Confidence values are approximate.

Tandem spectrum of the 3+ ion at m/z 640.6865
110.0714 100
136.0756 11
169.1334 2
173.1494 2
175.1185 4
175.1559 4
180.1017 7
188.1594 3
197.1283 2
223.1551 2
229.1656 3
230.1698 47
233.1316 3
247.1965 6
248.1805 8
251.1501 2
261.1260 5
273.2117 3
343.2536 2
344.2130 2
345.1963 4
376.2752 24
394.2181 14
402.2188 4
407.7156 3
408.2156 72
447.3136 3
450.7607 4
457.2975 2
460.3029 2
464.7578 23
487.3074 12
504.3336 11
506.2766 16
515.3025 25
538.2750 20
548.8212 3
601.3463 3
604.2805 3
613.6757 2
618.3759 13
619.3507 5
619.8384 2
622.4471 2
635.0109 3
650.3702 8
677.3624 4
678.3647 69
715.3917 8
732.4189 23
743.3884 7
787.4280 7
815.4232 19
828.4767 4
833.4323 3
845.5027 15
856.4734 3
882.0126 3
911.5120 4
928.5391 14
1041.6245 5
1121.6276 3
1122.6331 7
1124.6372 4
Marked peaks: 376.2752 y1 | 504.3336 y2 | 618.3759 y3 | 732.4189 y4 | 845.5027 y5 | 345.1963 b1 | 402.2188 b2 | 515.3025 b3 | 678.3647 b4 | 815.4232 b5 | 408.2156 b5^2+ | 464.7578 b6^2+ | 538.2750 b7^2+ | 601.3463 y3-NH3 | 715.3917 y4-NH3 | 828.4767 y5-NH3 | 928.5391 y6-CH4SO | 1041.6245 y7-CH4SO | 487.3074 a3 | 650.3702 a4 | 787.4280 a5 | 619.3507 precursor-CH4SO^3+ | 635.0109 precursor-NH3^3+ | 223.1551 int(HL-CO) | 233.1316 int(LM(ox)-CO) | 251.1501 int(HL) | 261.1260 int(LM(ox)) | 110.0714 imm. H | 136.0756 imm. Y | 230.1698 tag ion
Match: (tmt)-N(deam)GIYHLM(ox)INNQK(tmt) (firm, 98%)
Formula: C79[13C]8H140N20[15N]2O24S
Explained intensity: 79%
Bond coverage: 11 of 11
Protein's organism: Plasmodium falciparum
Stretches of unproven order: none

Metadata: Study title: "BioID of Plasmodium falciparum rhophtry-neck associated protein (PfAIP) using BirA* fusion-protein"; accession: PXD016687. Sample origin: Plasmodium falciparum. The study characterises the rhoptry protein ARO and its interacting protein AIP in Plasmodium falciparum and their role in red blood cell invasion. Proximity biotinylation (DiQ-BioID) was used: parasites expressing PfAIP-2xFKBP-GFP and a mCherry-FRB-BirA* ligase were split into rapalog-treated and untreated cultures, biotinylated proteins were enriched and compared by TMT labelling. Experimental condition: material: schizont-infected erythrocytes; genotype: PfAIP-2xFKBP-GFP with mCherry-FRB-BirA* ligase; extract: streptavidin enrichment of biotinylated proteins; method: TMT labelling, nanoLC-MS/MS Q Exactive Plus, positive DDA; mixed samples: rapalog-treated and untreated. For digestion, trypsin was used.